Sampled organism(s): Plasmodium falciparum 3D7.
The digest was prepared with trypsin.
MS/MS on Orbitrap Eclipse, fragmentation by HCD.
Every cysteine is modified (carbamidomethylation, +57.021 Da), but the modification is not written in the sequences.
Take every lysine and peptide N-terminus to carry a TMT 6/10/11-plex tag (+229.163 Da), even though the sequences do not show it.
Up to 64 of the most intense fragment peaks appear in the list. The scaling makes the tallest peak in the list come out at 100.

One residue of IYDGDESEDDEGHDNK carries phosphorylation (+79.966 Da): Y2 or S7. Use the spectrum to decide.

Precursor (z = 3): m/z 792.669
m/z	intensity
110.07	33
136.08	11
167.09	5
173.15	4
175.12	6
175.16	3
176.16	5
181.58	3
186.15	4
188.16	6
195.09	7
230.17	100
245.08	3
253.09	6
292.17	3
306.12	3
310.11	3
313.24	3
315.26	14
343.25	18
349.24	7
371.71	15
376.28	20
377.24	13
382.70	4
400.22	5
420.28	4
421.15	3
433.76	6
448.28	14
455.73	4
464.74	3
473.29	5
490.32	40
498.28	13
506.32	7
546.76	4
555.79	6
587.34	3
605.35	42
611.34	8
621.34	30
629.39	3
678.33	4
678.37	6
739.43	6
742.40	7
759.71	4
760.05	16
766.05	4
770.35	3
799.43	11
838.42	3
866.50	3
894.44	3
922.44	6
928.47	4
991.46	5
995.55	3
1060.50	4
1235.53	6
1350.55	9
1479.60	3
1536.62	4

Ion evidence (b2 at 506.32, b3 at 621.34 and b6 at 922.44) fits S7, not Y2. The residue carrying it is S7: IYDGDES(ph)EDDEGHDNK.

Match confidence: 99%
Marked peaks:
230.17 cleaved tag
605.35 y3
490.32 y2
110.07 immonium H
621.34 b3
376.28 y1
343.25 b1
371.71 y4++
315.26 a1
799.43 y5
136.08 immonium Y
1350.55 b10-H3PO4
506.32 b2
195.09 GH internal
742.40 y4
253.09 HD internal
922.44 b6
678.37 b4
1235.53 b9-H3PO4
167.09 GH-CO internal
473.29 y2-NH3
400.22 y5++
991.46 b7-H3PO4
455.73 y6-H2O++
1536.62 b12-H3PO4
928.47 y6
1479.60 b11-H3PO4
245.08 DE internal
310.11 GHD internal
464.74 y6++
894.44 a6
587.34 y3-H2O